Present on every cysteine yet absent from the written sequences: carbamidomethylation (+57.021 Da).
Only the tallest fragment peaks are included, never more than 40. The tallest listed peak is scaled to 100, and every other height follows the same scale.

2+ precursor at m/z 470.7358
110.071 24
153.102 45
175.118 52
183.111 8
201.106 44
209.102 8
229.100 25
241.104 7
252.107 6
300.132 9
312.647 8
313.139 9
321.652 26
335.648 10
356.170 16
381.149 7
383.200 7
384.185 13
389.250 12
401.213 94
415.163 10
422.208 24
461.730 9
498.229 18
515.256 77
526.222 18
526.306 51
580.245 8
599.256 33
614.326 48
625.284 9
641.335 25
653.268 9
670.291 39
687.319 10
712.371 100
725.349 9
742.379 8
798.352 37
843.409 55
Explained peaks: 712.371 = y6; 843.409 = y7; 175.118 = y1; 526.306 = y4; 201.106 = a2; 229.100 = b2; 641.335 = y5; 110.071 = H immonium; 422.208 = y7(2+); 389.250 = y3; 415.163 = b4; 461.730 = p-H2O(2+); 653.268 = b6
Leading candidate: PMADHTLR - very high, 99%
Chemical formula: C39H65N13O12S; Mass error: -2.7 ppm; Share of listed intensity explained: 43%; Bonds covered: 7 of 7; Source protein: tRNA (guanine-N(7)-)-methyltransferase (METTL1, Q9UBP6); Protein positions: 29-36; Species: Homo sapiens; Precursor neutral mass: 939.457 Da

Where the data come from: Derived from Homo sapiens. Fragmentation: HCD.